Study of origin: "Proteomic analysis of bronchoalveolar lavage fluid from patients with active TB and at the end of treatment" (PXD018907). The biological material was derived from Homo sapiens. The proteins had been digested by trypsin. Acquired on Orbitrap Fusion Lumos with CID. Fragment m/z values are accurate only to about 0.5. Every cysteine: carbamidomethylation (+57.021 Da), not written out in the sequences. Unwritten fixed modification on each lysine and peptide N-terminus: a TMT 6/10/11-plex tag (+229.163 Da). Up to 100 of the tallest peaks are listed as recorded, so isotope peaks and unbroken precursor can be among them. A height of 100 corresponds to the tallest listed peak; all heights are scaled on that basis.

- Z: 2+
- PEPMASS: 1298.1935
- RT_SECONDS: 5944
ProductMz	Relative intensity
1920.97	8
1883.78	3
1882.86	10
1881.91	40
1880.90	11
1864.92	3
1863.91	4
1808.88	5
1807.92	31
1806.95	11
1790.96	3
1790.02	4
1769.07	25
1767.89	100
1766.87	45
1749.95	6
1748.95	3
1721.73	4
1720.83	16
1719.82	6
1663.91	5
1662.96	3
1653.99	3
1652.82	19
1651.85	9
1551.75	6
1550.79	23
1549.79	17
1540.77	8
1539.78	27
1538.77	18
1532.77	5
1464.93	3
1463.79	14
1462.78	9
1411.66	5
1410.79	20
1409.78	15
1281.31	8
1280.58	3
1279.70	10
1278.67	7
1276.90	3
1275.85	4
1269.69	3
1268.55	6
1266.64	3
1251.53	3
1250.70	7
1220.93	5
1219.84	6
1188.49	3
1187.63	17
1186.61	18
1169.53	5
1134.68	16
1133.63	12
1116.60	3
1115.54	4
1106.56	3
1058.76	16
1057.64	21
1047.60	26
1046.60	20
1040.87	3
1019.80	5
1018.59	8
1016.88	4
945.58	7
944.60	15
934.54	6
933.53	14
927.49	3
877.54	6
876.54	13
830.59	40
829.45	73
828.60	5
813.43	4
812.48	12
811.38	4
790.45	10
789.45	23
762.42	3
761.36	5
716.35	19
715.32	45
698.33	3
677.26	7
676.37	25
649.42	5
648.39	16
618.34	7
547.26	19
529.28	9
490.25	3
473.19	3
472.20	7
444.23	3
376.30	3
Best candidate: GGGAGFISGLSYLELDNPAGNK
How sure: 0.99
Calculated monoisotopic mass: 2594.3746 Da | Protein: Complement component C7 (C7, P10643) | Observed mass: 2594.372 Da
Identified fragments:
mz,ion
376.30,y1
444.23,a4
472.20,b4
490.25,y2
529.28,b5
547.26,y3
618.34,y4
648.39,a6
676.37,b6
677.26,b6 M+1
698.33,y5-NH3
715.32,y5
716.35,y5 M+1
761.36,a7
789.45,b7
790.45,b7 M+1
811.38,y6-H2O
812.48,y6-NH3
813.43,y6-NH3 M+1
829.45,y6
830.59,y6 M+1
876.54,b8
877.54,b8 M+1
927.49,y7-NH3
933.53,b9
934.54,b9 M+1
944.60,y7
945.58,y7 M+1
1018.59,a10
1046.60,b10
1057.64,y8
1058.76,y8 M+1
1115.54,b11-H2O
1116.60,b11-H2O M+1
1133.63,b11
1169.53,y9-NH3
1186.61,y9
1187.63,y9 M+1
1278.67,b12-H2O
1409.78,b13
1462.78,y11
1532.77,y12-NH3
1538.77,b14
1549.79,y12
1651.85,b15
1662.96,y13
1719.82,y14
1748.95,b16-H2O
1766.87,b16
1806.95,y15
1863.91,b17-NH3
1864.92,b17-NH3 M+1
1880.90,b17